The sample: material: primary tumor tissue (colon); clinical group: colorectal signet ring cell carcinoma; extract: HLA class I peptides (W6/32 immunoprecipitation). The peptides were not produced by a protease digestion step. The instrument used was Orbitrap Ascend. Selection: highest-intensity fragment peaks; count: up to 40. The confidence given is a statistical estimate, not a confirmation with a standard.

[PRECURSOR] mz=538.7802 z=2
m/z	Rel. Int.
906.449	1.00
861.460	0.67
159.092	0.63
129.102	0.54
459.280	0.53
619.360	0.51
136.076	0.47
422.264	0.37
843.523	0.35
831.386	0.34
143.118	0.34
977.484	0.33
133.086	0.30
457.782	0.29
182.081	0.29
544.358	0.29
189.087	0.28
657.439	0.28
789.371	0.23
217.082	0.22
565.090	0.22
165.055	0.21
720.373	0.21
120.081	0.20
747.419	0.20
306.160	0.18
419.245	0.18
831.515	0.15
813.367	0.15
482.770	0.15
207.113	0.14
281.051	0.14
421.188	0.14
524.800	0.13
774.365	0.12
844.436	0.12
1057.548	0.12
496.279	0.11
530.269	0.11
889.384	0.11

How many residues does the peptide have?
It has 9 residues.

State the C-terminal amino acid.
V (valine).

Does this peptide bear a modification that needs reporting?
None to report.

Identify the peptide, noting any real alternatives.
1) GLWSHSYKV - 99%

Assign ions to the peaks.
136.076 is imm Y | 143.118 is a2 | 159.092 is imm W | 496.279 is y4 | 530.269 is prec-NH3++ | 720.373 is y6 | 813.367 is b7-H2O | 831.386 is b7 | 906.449 is y7

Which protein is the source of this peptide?
Folate receptor beta (FOLR2, P14207), residues 185 to 193.

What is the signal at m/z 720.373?
The signal at m/z 720.373 is annotated y6: the last 6 residues (SHSYKV), charge 1+.

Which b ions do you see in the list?
b7.